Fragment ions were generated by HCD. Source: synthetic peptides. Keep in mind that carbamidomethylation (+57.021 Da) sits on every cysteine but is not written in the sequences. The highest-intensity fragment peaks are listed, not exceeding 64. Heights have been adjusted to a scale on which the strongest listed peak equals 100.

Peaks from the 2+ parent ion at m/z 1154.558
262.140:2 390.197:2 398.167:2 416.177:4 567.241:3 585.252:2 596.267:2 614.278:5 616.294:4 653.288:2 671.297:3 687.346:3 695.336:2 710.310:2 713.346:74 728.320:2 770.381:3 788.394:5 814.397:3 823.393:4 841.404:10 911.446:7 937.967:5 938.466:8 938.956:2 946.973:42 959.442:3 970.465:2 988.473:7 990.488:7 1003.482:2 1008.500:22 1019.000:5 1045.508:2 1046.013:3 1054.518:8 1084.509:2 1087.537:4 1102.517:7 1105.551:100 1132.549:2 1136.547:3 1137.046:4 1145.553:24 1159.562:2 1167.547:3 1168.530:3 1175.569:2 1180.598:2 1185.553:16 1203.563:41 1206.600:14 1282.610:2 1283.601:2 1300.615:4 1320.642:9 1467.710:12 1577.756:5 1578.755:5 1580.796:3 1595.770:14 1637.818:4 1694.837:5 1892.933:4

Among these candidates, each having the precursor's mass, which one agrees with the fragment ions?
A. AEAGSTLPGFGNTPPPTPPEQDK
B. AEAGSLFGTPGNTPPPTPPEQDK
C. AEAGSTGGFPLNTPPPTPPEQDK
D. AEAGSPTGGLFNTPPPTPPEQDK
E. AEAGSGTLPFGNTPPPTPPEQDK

Option D, AEAGSPTGGLFNTPPPTPPEQDK. b and y ion matches: 21 for A, 22 for B, 21 for C, 29 for D and 21 for E.

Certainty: very strong
What each peak is:
1105.551: y10
713.346: y6
946.973: y18++
1203.563: b13
1145.553: precursor-H2O++
1008.500: y9
1185.553: b13-H2O
1206.600: y11
1595.770: b17
1467.710: y13
841.404: b10
1320.642: y12
938.466: y18-NH3++
1054.518: y21++
911.446: y8
1102.517: b12
990.488: y19++
988.473: b11
1019.000: y20++
1578.755: b17-NH3
1694.837: y16
937.967: y18-H2O++
614.278: b7
1577.756: b17-H2O
416.177: b5
1087.537: y10-H2O
1892.933: y18
1300.615: b14
823.393: b10-H2O
1637.818: y15
616.294: y5
1580.796: y14
1046.013: y21-NH3++
567.241: internal-PPEQD
671.297: b8
814.397: y7
695.336: y6-H2O
970.465: b11-H2O
1282.610: b14-H2O
1084.509: b12-H2O
728.320: b9
262.140: y2
390.197: y3
1045.508: y21-H2O++
710.310: b9-H2O
398.167: b5-H2O
596.267: b7-H2O
1175.569: a13
653.288: b8-H2O